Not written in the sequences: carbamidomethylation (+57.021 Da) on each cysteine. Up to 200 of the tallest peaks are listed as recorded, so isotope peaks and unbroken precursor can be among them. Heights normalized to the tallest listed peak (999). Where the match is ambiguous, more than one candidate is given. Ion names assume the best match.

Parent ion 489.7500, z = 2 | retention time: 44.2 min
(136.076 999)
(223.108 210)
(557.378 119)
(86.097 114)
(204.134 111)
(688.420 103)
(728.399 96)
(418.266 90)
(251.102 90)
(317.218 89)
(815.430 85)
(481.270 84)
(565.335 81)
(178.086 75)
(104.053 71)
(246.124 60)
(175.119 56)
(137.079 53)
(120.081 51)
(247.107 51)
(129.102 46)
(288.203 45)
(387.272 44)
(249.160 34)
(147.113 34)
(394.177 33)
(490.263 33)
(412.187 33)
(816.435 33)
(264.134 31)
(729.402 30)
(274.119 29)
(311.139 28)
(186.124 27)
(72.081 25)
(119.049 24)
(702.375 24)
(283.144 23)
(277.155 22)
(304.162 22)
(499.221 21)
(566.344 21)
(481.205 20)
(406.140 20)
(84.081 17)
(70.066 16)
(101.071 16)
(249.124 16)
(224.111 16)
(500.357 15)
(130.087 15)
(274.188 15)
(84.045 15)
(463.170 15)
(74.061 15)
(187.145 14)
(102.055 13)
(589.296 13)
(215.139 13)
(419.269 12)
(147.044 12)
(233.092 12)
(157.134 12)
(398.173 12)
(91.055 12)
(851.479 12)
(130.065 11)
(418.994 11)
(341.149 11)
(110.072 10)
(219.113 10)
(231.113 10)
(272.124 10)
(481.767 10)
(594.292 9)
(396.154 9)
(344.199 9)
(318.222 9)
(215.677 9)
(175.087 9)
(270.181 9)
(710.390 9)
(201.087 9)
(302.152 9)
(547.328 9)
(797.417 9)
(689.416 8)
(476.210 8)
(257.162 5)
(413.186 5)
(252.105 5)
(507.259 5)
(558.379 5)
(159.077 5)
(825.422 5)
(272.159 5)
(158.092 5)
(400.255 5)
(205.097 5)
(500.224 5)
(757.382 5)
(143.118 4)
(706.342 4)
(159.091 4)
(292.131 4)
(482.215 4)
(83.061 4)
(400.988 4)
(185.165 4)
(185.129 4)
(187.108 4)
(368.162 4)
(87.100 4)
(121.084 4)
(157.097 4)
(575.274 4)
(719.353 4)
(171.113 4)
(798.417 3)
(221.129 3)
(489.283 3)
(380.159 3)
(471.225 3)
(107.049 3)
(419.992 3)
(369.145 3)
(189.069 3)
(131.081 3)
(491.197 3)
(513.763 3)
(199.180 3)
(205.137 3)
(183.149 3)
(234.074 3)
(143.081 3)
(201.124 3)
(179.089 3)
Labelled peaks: Imm-T at 74.061 | Imm-K-NH3 at 84.081 | Imm-L/I at 86.097 | Imm-L/I isotope at 87.100 | Imm-F at 120.081 | Imm-F isotope at 121.084 | y1-H2O at 129.102 | y1-NH3 at 130.087 | Imm-Y at 136.076 | Imm-Y isotope at 137.079 | internal LG-CO at 143.118 | y1 at 147.113 | internal LG at 171.113 | y2-H2O at 186.124 | y2-NH3 at 187.108 | internal TL-CO at 187.145 | y4-NH3++ at 201.124 | y2 at 204.134 | y2 isotope at 205.137 | internal TL at 215.139 | internal FT-CO at 221.129 | a2 at 223.108 | a2 isotope at 224.111 | internal FT-H2O at 231.113 | b2-H2O at 233.092 | internal FT at 249.124 | b2 at 251.102 | b2 isotope at 252.105 | internal TLG at 272.159 | internal YF-CO at 283.144 | internal YF at 311.139 | y3 at 317.218 | y3 isotope at 318.222 | internal SYF-H2O at 380.159 | internal YFT-H2O at 394.177 | b3-H2O at 396.154 | internal SYF at 398.173 | y4-H2O at 400.255 | internal YFT at 412.187 | internal YFT isotope at 413.186 | y4 at 418.266 | y4 isotope at 419.269 | internal SYFT at 499.221 | internal SYFT isotope at 500.224 | y5-H2O at 547.328 | y5 at 565.335 | y5 isotope at 566.344 | y6-H2O at 710.390 | y6 at 728.399 | y6 isotope at 729.402 | y7-H2O at 797.417 | y7-H2O isotope at 798.417 | y7 at 815.430 | y7 isotope at 816.435
ID: YSYFTLGK
Est. probability: 99%
Intensity explained: 65%
Bond coverage: 7 of 7
Protein match: Lipoprotein (FRAAL4565, Q0RH27)
Organism: Frankia alni
Probable second peptide in the scan: QYMGLLVR, 2+, precursor 490.27. Ions: y1 at 175.119 | y2 at 274.188 | b2 at 292.131 | y3 at 387.272 | y4 at 500.357 | y5 at 557.378 | y6 at 688.420 | y7 at 851.479

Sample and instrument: This sample is of Frankia alni ACN14a origin. The protease used was trypsin. Measured on Q Exactive.